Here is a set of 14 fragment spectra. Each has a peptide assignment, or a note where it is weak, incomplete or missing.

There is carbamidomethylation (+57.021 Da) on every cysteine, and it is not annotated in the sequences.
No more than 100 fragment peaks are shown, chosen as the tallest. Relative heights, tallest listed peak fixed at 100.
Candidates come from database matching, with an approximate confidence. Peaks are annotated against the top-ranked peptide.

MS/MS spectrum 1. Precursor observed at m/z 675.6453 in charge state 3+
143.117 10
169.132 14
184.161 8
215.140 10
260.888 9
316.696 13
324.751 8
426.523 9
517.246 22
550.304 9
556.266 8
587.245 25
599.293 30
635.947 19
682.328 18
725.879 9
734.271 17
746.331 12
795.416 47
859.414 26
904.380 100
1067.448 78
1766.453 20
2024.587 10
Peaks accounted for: 904.38 b8, 1067.45 b9, 795.42 y6-CH4SO, 599.29 y4, 859.41 y6, 682.33 y5-CH4SO, 734.27 b6, 746.33 y5
Proposed peptide: RDDMESLGYVLM[+15.9949]YFNR [very likely, 90%]

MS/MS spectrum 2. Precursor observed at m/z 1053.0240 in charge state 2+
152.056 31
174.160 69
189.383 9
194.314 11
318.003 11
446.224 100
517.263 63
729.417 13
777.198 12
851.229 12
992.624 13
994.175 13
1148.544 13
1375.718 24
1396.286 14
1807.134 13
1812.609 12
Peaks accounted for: 446.22 y4, 517.26 y5, 1375.72 y13, 729.42 y7
Proposed peptide: AEEATVEGLQQGYIVAPSDK [toss-up, 60%]

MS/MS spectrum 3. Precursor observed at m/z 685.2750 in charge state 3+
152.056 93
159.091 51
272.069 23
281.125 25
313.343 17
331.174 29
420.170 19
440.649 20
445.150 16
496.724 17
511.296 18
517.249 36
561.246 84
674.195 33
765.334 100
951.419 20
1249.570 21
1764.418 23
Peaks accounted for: 765.33 y6, 561.25 y4, 159.09 immonium W, 674.20 b5, 281.13 y4(2+), 272.07 b2, 951.42 y7
Proposed peptide: [-17.0265]-QCNQCQPGFWGFPECR [very likely, 90%]

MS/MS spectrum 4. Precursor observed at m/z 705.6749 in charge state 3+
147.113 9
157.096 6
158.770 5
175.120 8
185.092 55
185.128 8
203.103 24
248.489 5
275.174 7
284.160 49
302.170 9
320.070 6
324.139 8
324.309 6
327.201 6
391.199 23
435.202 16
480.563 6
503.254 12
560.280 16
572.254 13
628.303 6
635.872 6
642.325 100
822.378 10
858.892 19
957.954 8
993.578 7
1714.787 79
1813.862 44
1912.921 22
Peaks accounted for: 1714.79 y16, 185.09 b2-H2O, 284.16 b3-H2O, 1813.86 y17, 203.10 b2, 1912.92 y18, 435.20 y4, 572.25 y5, 822.38 y15(2+), 147.11 y1, 302.17 b3, 275.17 y3, 628.30 y11(2+)
Proposed peptide: TTVVAAEGMHTGQFIHCGAK [very likely, 90%]

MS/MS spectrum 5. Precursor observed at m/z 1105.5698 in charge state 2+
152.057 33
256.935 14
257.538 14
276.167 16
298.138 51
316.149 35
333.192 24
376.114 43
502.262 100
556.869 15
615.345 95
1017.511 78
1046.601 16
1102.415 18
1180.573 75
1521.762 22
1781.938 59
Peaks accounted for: 502.26 y4, 615.35 y5, 1017.51 y9, 1180.57 y10, 1781.94 y15, 298.14 b3-H2O, 316.15 b3, 1521.76 y13, 276.17 y2
Proposed peptide: ESVIFLNNLYSSLDLPETR [very likely, 90%]

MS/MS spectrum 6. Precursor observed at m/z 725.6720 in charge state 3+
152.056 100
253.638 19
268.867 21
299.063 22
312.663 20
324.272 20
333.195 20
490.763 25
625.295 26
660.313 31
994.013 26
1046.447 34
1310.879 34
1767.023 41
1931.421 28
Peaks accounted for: 1046.45 y8, 660.31 b5, 625.30 y5, 333.20 y3
Proposed peptide: HVEFFLDQLEYEYETGR [very likely, 90%]

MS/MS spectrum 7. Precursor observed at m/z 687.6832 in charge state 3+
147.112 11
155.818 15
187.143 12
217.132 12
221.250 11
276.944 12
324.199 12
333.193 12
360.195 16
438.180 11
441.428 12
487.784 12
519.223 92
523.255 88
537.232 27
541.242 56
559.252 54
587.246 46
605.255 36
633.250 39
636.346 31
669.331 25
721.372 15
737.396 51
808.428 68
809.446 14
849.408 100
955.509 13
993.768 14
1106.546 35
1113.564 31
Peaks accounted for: 849.41 b7, 523.26 y4, 808.43 y7, 737.40 y6, 1106.55 b10, 1113.56 y10, 636.35 y5, 360.20 y3, 955.51 y8
Proposed peptide: ERYGETLVTGFATIYGQR [very likely, 90%]

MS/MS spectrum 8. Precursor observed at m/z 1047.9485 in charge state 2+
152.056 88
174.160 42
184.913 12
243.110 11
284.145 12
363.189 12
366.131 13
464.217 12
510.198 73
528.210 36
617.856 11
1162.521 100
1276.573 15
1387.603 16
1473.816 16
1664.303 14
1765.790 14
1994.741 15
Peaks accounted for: 1162.52 y10, 510.20 b4-H2O, 528.21 b4, 1387.60 y12-NH3, 1276.57 y11, 363.19 y3, 243.11 internal-QN
Proposed peptide: [-17.0265]-QEWTYQNPTENQTEDTK [very likely, 90%]

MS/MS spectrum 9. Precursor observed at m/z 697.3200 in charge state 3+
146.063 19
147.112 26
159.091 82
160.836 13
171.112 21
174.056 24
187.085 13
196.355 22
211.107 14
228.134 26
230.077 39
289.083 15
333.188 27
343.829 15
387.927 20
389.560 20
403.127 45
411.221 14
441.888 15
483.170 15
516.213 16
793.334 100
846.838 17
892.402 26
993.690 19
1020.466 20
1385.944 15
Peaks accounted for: 793.33 y7, 403.13 b3, 230.08 internal-DN, 333.19 y3, 228.13 internal-NI, 892.40 y8, 174.06 b1, 171.11 internal-IG, 1020.47 y9, 146.06 a1, 516.21 b4, 289.08 b2
Proposed peptide: [+42.0106]-MDNIIGGQAQQVEDTDGTR [very likely, 90%]

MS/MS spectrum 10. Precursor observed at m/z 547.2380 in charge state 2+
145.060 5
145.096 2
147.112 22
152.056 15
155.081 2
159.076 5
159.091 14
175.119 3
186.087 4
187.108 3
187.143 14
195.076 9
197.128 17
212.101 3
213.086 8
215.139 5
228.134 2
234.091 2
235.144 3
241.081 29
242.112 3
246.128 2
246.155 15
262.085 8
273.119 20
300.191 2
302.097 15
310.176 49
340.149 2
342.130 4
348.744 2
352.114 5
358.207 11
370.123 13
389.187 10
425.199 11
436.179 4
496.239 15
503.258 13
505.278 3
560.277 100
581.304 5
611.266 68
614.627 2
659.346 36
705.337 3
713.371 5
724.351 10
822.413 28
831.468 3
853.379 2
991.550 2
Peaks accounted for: 611.27 y5, 310.18 y2, 241.08 b2, 147.11 y1, 496.24 y4, 302.10 internal-DAD, 370.12 b3, 425.20 y3, 724.35 y6, 213.09 a2, 352.11 b3-H2O, 342.13 a3
Proposed peptide: [-17.0265]-QEEIDADYK [near certain, 99%]

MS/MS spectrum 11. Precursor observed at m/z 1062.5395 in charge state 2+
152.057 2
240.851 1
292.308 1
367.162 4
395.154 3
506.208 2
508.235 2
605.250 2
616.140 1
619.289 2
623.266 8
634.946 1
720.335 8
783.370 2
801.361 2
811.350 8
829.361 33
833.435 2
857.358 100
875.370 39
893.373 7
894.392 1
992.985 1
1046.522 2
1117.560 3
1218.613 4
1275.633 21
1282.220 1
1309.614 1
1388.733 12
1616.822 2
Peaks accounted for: 1275.63 y12, 1388.73 y13, 623.27 b6, 720.34 y6, 1218.61 y11, 367.16 a4, 395.15 b4, 1117.56 y10, 1046.52 y9, 506.21 y4, 1616.82 y15, 508.24 b5, 833.44 y7, 619.29 y5, 605.25 b6-H2O
Proposed peptide: SSGYLDILGTANVITLDDEK [near certain, 99%]

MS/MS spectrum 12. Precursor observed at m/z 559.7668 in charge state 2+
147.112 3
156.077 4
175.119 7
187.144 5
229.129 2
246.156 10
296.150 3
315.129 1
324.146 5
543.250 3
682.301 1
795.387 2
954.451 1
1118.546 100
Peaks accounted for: 324.15 b2, 296.15 a2, 147.11 y1, 795.39 y6, 682.30 y5
Proposed peptide: HWIDEYQK [very likely, 90%]

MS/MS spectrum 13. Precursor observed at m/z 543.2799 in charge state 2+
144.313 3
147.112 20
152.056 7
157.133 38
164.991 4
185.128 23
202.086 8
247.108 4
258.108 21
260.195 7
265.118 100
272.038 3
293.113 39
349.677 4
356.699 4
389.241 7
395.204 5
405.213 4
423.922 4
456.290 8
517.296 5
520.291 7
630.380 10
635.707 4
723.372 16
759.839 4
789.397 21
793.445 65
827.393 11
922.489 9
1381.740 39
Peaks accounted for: 265.12 a2, 793.45 y6, 293.11 b2, 258.11 internal-QE, 147.11 y1, 630.38 y5, 922.49 y7, 389.24 y3, 260.20 y2, 517.30 y4, 405.21 internal-YLQ
Proposed peptide: YEYLQELK [near certain, 99%]

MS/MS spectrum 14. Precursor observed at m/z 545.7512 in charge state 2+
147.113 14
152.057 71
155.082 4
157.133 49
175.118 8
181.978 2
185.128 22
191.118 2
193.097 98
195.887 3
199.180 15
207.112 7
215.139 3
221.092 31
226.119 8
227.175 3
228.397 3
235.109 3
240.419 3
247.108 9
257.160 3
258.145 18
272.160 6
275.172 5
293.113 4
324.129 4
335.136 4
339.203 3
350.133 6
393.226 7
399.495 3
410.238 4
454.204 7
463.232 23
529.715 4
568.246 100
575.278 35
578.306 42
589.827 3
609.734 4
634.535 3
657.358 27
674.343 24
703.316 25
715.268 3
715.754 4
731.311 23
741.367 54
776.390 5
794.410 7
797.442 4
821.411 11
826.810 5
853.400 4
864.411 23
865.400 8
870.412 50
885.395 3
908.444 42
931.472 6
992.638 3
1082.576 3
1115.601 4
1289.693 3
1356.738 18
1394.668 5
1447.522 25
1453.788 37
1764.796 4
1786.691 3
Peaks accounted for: 193.10 a2, 741.37 y6, 870.41 y7, 578.31 y5, 221.09 b2, 175.12 y1, 393.23 y3, 350.13 b3
Proposed peptide: GYEYGQAFR [near certain, 99%]

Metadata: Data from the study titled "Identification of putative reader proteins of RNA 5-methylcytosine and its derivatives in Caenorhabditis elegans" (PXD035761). The sample comes from Caenorhabditis elegans. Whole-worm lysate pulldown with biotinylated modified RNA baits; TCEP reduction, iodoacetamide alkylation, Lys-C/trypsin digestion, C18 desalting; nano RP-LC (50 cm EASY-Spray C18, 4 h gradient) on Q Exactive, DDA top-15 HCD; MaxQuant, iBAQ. The enzyme used for digestion was trypsin. MS/MS acquired on Q Exactive. Fragment peaks have been charge-reduced to 1+ wherever their charge could be determined.